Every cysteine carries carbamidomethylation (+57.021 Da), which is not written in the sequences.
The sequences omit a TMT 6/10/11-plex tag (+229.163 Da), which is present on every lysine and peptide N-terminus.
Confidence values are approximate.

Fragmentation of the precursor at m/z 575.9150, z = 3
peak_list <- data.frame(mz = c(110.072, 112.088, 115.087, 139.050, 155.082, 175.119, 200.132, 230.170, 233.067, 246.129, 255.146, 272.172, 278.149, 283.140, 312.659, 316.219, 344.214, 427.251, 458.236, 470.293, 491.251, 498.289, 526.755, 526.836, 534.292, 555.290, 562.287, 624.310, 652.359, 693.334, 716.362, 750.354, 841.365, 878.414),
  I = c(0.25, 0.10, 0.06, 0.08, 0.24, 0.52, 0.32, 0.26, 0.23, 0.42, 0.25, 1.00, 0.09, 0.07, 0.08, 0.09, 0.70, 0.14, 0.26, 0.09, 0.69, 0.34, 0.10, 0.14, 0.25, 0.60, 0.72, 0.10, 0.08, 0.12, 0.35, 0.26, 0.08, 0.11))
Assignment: NM(ox)APGAGCS(ph)PGEPR
Estimated confidence: confident
Modified residues: oxidation on M2 and phosphorylation on S9 | Chemical formula: C63[13C]4H110N20[15N]O26PS2 | Protein: 182 kDa tankyrase-1-binding protein (Tnks1bp1, P58871) | Location: 1282-1295
Fragment assignments: 272.172 = y2, 562.287 = b3, 344.214 = b1, 491.251 = b2, 555.290 = y5, 175.119 = y1, 716.362 = b5, 498.289 = b3-64, 458.236 = y4, 230.170 = tag ion, 255.146 = y2-17, 534.292 = a3, 155.082 = internal PG, 427.251 = b2-64, 112.088 = immonium R-17, 624.310 = y6-98, 278.149 = y5^2, 316.219 = a1, 312.659 = y6-98^2, 841.365 = y8-98, 652.359 = b5-64, 283.140 = internal PGAG

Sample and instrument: Sample origin: Mus musculus. Recorded for this sample: method: TMT labelled, phosphopeptide enrichment, LC-MS/MS. The peptides result from digestion with trypsin. The peptide ions were fragmented by HCD.